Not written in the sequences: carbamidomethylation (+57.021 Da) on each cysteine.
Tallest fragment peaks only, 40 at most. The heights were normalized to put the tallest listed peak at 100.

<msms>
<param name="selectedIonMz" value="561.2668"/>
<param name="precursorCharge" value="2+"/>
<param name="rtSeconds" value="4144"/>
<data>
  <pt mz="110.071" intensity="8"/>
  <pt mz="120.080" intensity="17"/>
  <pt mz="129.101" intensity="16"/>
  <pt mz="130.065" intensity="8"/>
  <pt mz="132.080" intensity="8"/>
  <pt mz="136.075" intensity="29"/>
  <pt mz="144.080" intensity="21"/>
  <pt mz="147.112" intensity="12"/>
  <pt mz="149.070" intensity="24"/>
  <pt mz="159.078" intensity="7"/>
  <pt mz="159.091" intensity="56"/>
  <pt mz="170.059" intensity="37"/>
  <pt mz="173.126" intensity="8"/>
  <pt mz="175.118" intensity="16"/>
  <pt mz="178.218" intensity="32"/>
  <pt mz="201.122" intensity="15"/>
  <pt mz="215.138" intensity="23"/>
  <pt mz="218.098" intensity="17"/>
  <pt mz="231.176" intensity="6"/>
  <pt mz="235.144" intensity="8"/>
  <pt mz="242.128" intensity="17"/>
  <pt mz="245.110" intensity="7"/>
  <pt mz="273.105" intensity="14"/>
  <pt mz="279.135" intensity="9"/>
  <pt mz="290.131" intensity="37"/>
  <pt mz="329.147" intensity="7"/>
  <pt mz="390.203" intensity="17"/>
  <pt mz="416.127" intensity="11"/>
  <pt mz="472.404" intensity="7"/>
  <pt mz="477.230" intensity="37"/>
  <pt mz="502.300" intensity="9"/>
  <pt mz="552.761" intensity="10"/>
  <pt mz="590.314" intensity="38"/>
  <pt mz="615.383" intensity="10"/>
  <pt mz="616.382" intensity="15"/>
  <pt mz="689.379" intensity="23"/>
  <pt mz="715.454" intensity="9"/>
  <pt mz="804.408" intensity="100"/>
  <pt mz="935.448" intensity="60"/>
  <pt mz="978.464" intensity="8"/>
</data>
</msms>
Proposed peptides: {"WMDVLSGGEK": "99%"}
Formula: C49H76N12O16S | Error: -2.9 ppm | Intensity explained: 53% | Bonds covered: 7 of 9 | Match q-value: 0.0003 | Protein match: ATP-binding cassette sub-family D member 3 (ABCD3, P28288) | Position in protein: 567-576 | Observed mass: 1120.519 Da | Specificity: one end was not made by the enzyme | Order not fixed by the main ion series: G7-E9
Annotation: 147.112 y1, 390.203 y4, 477.230 y5, 590.314 y6, 689.379 y7, 804.408 y8, 935.448 y9, 129.101 y1-H2O, 290.131 a2, 552.761 p-NH3^2, 173.126 internal LS-CO, 201.122 internal LS, 159.091 imm(W)

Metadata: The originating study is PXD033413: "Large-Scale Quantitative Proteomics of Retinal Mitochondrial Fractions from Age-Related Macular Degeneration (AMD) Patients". Organism of origin: Homo sapiens. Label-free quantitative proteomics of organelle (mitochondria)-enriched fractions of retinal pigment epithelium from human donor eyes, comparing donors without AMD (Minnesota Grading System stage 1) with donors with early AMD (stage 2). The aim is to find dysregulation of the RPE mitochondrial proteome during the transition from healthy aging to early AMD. Sample conditions: material: retinal pigment epithelium, organelle-enriched fraction; clinical group: early AMD (Minnesota Grading System stage 2). Protein digestion was performed with trypsin. Spectra were acquired on Orbitrap Fusion Lumos.